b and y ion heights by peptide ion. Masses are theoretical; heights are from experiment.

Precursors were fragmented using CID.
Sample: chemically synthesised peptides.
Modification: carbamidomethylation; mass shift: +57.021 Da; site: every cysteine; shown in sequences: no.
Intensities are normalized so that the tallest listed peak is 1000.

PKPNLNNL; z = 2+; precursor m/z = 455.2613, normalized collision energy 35
<132.102, 130> "y1"
<219.129, 43> "b4^2"
<226.155, 261> "b2"
<246.145, 391> "y2"
<323.208, 43> "b3"
<332.692, 43> "b6^2"
<360.188, 304> "y3"
<389.714, 957> "b7^2"
<406.735, 87> "y7^2"
<437.251, 1000> "b4"
<473.272, 130> "y4"
<550.335, 522> "b5"
<587.315, 87> "y5"
<664.378, 652> "b6"
<684.367, 348> "y6"
<778.421, 1000> "b7"

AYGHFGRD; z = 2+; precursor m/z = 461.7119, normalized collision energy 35
<235.108, 90> "b2"
<290.146, 20> "y2"
<292.129, 30> "b3"
<316.151, 420> "y5^2"
<344.662, 1000> "y6^2"
<347.167, 280> "y3"
<395.193, 180> "b7^2"
<426.193, 400> "y7^2"
<429.188, 190> "b4"
<494.236, 620> "y4"
<576.257, 130> "b5"
<631.295, 110> "y5"
<688.316, 570> "y6"

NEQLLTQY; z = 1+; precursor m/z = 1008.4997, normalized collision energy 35
<310.140, 21> "y2"
<372.151, 196> "b3"
<411.187, 52> "y3"
<485.235, 454> "b4"
<524.271, 72> "y4"
<598.320, 567> "b5"
<637.356, 134> "y5"
<699.367, 660> "b6"
<765.414, 124> "y6"
<827.426, 1000> "b7"
<894.457, 21> "y7"

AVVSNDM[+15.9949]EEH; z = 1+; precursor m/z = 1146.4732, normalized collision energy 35
<414.162, 50> "y3"
<471.256, 30> "b5"
<561.197, 390> "y4"
<586.283, 30> "b6"
<676.224, 230> "y5"
<733.319, 60> "b7"
<790.267, 230> "y6"
<862.361, 290> "b8"
<877.299, 1000> "y7"
<976.368, 710> "y8"
<991.404, 760> "b9"
<1075.436, 20> "y9"

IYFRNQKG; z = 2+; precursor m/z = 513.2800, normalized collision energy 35
<204.134, 80> "y2"
<277.155, 310> "b2"
<332.193, 20> "y3"
<375.206, 340> "y6^2"
<411.716, 30> "b6^2"
<424.223, 40> "b3"
<446.236, 70> "y4"
<456.738, 770> "y7^2"
<475.764, 290> "b7^2"
<580.324, 90> "b4"
<602.337, 130> "y5"
<694.367, 110> "b5"
<749.405, 1000> "y6"
<822.426, 530> "b6"
<912.469, 130> "y7"

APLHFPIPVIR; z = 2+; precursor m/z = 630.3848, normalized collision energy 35
<288.203, 20> "y2"
<419.240, 130> "b4"
<421.268, 10> "y7^2"
<484.324, 80> "y4"
<489.798, 360> "y8^2"
<543.329, 10> "b10^2"
<546.340, 90> "y9^2"
<566.309, 380> "b5"
<594.866, 120> "y10^2"
<597.408, 20> "y5"
<694.461, 1000> "y6"
<776.445, 50> "b7"
<841.529, 510> "y7"
<972.567, 20> "b9"
<978.588, 90> "y8"
<1085.651, 30> "b10"
<1091.672, 30> "y9"

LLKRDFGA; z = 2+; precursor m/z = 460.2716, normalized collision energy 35
<147.076, 30> "y2"
<227.175, 180> "b2"
<256.189, 10> "b4^2"
<294.145, 190> "y3"
<313.703, 40> "b5^2"
<347.188, 630> "y6^2"
<387.237, 190> "b6^2"
<403.730, 640> "y7^2"
<409.172, 40> "y4"
<415.748, 410> "b7^2"
<511.371, 30> "b4"
<565.273, 250> "y5"
<626.398, 510> "b5"
<693.368, 1000> "y6"
<773.467, 60> "b6"
<806.452, 90> "y7"
<830.488, 20> "b7"

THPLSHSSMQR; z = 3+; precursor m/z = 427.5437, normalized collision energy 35
<239.114, 230> "b2"
<337.174, 20> "b6^2"
<380.690, 10> "b7^2"
<521.759, 1000> "y9^2"
<608.282, 30> "y5"

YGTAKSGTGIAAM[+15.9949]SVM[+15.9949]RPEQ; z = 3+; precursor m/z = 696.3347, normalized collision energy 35
<373.172, 160> "y3"
<431.708, 20> "y7^2"
<468.743, 30> "b10^2"
<504.261, 60> "b11^2"
<505.226, 100> "y8^2"
<521.272, 30> "b5"
<529.273, 420> "y4"
<539.780, 90> "b12^2"
<540.744, 120> "y9^2"
<576.263, 60> "y10^2"
<608.304, 20> "b6"
<613.298, 120> "b13^2"
<632.805, 20> "y11^2"
<656.814, 110> "b14^2"
<661.316, 20> "y12^2"
<665.325, 20> "b7"
<676.308, 360> "y5"
<706.348, 70> "b15^2"
<766.373, 50> "b8"
<775.377, 110> "y6"
<779.866, 580> "b16^2"
<783.866, 20> "y15^2"
<823.394, 20> "b9"
<847.914, 10> "y16^2"
<857.916, 1000> "b17^2"
<862.409, 190> "y7"
<906.443, 50> "b18^2"
<933.956, 20> "y18^2"
<936.479, 100> "b10"
<962.467, 50> "y19^2"
<970.964, 670> "b19^2"
<1007.516, 100> "b11"
<1009.444, 90> "y8"
<1078.553, 70> "b12"
<1080.481, 60> "y9"
<1151.518, 20> "y10"
<1225.588, 20> "b13"

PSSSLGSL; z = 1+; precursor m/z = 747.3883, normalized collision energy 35
<272.124, 90> "b3"
<276.155, 51> "y3"
<359.156, 179> "b4"
<389.239, 115> "y4"
<472.240, 885> "b5"
<476.271, 308> "y5"
<529.262, 577> "b6"
<563.304, 308> "y6"
<616.294, 1000> "b7"